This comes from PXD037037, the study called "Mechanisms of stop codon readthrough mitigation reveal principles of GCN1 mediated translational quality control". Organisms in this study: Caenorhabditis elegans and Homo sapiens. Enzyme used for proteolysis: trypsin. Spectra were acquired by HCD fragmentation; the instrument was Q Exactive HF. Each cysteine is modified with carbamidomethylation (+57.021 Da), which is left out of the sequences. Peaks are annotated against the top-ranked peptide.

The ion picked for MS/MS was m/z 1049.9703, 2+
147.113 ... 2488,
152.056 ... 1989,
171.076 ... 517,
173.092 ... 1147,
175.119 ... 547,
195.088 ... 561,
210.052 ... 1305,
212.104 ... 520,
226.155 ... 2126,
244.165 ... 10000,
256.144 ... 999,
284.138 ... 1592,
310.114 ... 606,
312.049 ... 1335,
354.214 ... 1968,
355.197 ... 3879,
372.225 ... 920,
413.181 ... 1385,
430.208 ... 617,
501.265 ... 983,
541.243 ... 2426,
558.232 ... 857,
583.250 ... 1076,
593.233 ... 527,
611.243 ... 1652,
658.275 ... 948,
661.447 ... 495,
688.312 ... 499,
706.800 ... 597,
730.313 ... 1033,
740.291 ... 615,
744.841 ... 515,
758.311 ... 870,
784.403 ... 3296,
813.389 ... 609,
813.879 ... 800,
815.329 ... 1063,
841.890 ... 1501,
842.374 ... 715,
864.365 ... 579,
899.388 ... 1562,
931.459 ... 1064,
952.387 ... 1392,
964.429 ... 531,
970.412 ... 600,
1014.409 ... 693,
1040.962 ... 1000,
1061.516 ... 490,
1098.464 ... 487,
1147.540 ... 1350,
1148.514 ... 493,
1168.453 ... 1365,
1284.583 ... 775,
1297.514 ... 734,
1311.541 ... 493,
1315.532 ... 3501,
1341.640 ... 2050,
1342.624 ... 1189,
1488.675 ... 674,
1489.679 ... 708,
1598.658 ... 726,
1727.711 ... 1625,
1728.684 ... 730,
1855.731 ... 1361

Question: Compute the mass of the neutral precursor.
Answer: 2097.926 Da, obtained as 2 × (m/z − 1.00728).

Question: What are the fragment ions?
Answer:
147.113: y1
173.092: b2
195.088: internal-GH
226.155: y2-H2O
244.165: y2
256.144: internal-PW-CO
284.138: internal-PW
310.114: internal-N(deam)GH
354.214: y3-H2O
355.197: y3-NH3
372.225: y3
413.181: internal-PWE
501.265: y4
541.243: internal-PWEQ
583.250: a6
593.233: b6-H2O
611.243: b6
658.275: b12 2+
706.800: b13 2+
730.313: a7
740.291: b7-H2O
744.841: y12 2+
758.311: b7
784.403: y6
813.389: y13 2+
815.329: b8
841.890: y14 2+
864.365: b15 2+
899.388: y15 2+
931.459: y7
952.387: b9
1040.962: precursor-H2O 2+
1147.540: y9
1168.453: b11
1284.583: y10
1297.514: b12-H2O
1315.532: b12
1341.640: y11
1488.675: y12
1489.679: y12 M+1
1598.658: b14
1727.711: b15
1855.731: b16

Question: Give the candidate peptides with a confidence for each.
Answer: TAEN(deam)GHFGHSEFPWEQPK (confidence 0.95)

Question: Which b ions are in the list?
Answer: b2, b6, b7, b8, b9, b11, b12, b13, b14, b15 and b16.